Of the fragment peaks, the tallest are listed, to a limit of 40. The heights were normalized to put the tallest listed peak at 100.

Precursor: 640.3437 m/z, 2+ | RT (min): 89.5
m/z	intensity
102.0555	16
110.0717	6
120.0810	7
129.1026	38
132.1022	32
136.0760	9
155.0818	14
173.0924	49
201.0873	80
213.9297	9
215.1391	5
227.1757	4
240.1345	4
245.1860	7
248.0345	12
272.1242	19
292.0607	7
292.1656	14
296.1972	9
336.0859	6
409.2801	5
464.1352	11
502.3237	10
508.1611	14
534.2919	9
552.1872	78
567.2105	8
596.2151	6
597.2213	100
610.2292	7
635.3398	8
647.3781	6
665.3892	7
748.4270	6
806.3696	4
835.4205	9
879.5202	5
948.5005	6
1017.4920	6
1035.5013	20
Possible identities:
1. AEAETLYKEIL (prob. 0.99)
Matched intensity: 42%
Bond coverage: 7 of 10
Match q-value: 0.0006
Protein match: Kinesin light chain 4 (KLC4, Q9NSK0)
Location: 396-406
Protein's organism: Homo sapiens
Precursor neutral mass: 1278.673 Da
Residues whose order the peaks leave open: A1-E2, T5-L6, K8-E9
Explained peaks:
imm. E: 102.0555
y1: 132.1022
imm. Y: 136.0760
a2: 173.0924
b2: 201.0873
y2-H2O: 227.1757
y2: 245.1860
b3: 272.1242
y4: 502.3237
int. LYKE: 534.2919
y5-H2O: 647.3781
y5: 665.3892
y7: 879.5202
b9-H2O: 1017.4920
b9: 1035.5013

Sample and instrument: The sample under study is from Homo sapiens. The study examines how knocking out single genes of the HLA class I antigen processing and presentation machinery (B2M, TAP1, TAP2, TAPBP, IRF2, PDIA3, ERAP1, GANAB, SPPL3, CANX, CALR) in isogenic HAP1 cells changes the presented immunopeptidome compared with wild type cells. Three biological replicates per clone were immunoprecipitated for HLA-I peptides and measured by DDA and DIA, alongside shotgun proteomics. Conditions of this sample: strain: HAP1; material: cultured cells; extract: HLA class I immunopeptides (W6/32 immunoprecipitation). Prep note: protease digestion skipped. How were the spectra acquired? On Q Exactive HF, using HCD.